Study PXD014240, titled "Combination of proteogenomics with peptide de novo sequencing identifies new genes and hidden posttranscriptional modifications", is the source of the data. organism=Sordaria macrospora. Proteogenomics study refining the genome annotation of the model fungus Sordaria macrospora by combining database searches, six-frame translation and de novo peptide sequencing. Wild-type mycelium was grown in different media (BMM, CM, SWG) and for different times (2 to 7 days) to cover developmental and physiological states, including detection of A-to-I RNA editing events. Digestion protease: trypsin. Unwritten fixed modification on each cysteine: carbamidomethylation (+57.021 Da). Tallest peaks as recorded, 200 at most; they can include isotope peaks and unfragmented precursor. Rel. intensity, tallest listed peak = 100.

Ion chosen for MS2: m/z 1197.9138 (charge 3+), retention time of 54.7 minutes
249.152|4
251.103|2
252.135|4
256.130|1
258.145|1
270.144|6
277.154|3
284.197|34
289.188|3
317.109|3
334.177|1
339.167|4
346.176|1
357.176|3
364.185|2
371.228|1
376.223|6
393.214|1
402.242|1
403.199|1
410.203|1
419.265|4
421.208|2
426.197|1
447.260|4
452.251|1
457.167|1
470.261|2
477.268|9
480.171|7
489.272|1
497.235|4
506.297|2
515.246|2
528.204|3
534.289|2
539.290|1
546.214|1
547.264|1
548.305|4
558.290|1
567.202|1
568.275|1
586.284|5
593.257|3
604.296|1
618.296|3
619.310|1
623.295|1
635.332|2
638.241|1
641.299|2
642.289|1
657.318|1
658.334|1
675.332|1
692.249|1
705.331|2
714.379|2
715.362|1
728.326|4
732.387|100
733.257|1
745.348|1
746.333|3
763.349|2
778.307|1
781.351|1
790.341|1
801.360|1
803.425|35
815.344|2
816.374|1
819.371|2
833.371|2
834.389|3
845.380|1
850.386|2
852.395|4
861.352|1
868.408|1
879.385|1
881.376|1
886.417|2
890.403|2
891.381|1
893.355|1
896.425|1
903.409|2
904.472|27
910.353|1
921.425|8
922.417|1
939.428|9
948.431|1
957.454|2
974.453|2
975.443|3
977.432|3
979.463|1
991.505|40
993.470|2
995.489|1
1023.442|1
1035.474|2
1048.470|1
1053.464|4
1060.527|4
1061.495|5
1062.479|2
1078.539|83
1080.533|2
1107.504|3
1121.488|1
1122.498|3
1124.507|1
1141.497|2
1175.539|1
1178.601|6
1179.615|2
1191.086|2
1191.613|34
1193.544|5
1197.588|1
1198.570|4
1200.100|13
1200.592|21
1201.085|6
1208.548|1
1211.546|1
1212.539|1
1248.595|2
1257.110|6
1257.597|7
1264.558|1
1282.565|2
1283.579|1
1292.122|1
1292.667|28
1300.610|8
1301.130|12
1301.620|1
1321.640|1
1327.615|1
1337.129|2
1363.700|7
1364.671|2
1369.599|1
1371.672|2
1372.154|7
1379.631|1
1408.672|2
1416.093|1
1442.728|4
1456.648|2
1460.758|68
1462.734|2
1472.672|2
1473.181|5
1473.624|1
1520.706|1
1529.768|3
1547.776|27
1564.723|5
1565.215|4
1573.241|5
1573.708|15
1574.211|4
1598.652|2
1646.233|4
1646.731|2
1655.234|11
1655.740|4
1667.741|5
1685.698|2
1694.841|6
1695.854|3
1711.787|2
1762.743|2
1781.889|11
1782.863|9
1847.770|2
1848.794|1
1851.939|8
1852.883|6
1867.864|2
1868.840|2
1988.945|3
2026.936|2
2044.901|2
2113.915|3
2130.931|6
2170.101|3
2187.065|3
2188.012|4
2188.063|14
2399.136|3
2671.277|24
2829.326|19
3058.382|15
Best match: GIIYSNDSAASNPNPTHASFSPATLSSTAPSATSAAK (confidence 99%)
Modified residues: none
Formula: C153H239N43O57
Precursor mass error: +2.0 ppm
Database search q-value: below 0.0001
From protein: Peroxin/Ferlin domain-containing protein (SMACR_12096, A0A8S9A2A7)
Residues: 27-63
Taxon: Sordaria macrospora
Neutral mass: 3590.720 Da
Residues whose order the peaks leave open: G1-I3, P13-N14, P15-T16, H17-A18, A35-K37
Peak identities: y8 (732.387); y12 (1078.539); y16 (1460.758); y11 (991.505); y9 (803.425); y13 (1191.613); b3 (284.197); y14 (1292.667); y17 (1547.776); y10 (904.472); y28 (2671.277); y25++ M+1 (1200.592); y30 (2829.326); y32 (3058.382); y23 (2188.063); y25++ (1200.100); b26++ (1301.130); y19 (1781.889); y5 (477.268); y27++ (1300.610); b9 (921.425); internal-YSND (480.171); y15 (1363.700); y25++ M+2 (1201.085); y4 (376.223); y26++ (1257.110); internal-PAT (270.144); y18 (1694.841); b11-H2O (1061.495); y33-NH3++ (1564.723); y31++ M+1 (1473.181); b12 (1193.544); y33++ (1573.241); a4 (419.265); y34-NH3++ (1646.233); y16-H2O (1442.728); internal-PAT-H2O (252.135); b4 (447.260); y33-NH3++ M+1 (1565.215); y6 (548.305); y12-H2O (1060.527); internal-PNPTHA (618.296); b10-NH3 (975.443); b21-H2O (2113.915); internal-SPAT (357.176); y18 M+1 (1695.854); internal-IY (277.154); b7-NH3 (746.333); y3 (289.188); internal-SND (317.109); y17-H2O (1529.768); y23-H2O (2170.101); y25 (2399.136); b9-H2O (903.409); y8-H2O (714.379); b7 (763.349); b20 (2044.901); internal-PATLS (470.261); b10-H2O (974.453); internal-PSATSA (515.246); b5 (534.289); y7 (635.332); y25-H2O++ (1191.086); internal-PTHASF (641.299); b25-H2O++ (1248.595); y29++ (1371.672); internal-YS (251.103); a5 (506.297); internal-IYS (364.185); b8 (850.386); b20-H2O (2026.936); b8-NH3 (833.371); y31++ (1472.672); b11-NH3 (1062.479); y34-NH3++ M+1 (1646.731); b26-H2O++ (1292.122); b7-H2O (745.348); b12-H2O (1175.539); internal-SPA (256.130); y28-NH3++ (1327.615); y32-H2O++ (1520.706); internal-IYS-H2O (346.176); y21++ (995.489); internal-PNPT (410.203); internal-FSPA (403.199); y8-NH3 (715.362); internal-PNPTH (547.264); y9-H2O++ (393.214)